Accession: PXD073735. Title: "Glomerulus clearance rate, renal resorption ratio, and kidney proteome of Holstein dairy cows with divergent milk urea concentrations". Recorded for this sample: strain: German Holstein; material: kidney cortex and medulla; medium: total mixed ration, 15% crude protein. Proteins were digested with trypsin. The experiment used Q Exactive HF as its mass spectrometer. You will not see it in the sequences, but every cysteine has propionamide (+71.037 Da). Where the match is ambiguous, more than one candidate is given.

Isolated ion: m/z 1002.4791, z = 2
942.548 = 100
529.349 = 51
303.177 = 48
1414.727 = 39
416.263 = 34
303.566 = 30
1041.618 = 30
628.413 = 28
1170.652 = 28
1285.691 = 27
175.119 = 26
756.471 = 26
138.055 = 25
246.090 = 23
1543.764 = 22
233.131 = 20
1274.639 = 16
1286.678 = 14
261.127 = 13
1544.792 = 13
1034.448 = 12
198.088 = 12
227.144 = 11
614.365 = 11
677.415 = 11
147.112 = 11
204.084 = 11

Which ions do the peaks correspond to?
175.119 -> y1 +R; 303.177 -> y3 +GA; 416.263 -> y4 +I; 529.349 -> y5 +I; 628.413 -> y6 +V; 756.471 -> y7 +Q; 942.548 -> y8 +W; 1041.618 -> y9 +V; 1170.652 -> y10 +E; 1285.691 -> y11 +D; 1414.727 -> y12 +E; 1543.764 -> y13 +E; 246.090 -> b2 +MN

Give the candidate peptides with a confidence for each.
MNSQEEDEVWQVIIGAR
Match confidence: 99%
Other possibilities: n/a

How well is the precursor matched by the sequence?
The theoretical m/z is 1002.4782, which gives an error of +0.9 ppm.

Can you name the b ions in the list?
b2.

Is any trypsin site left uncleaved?
Zero missed sites.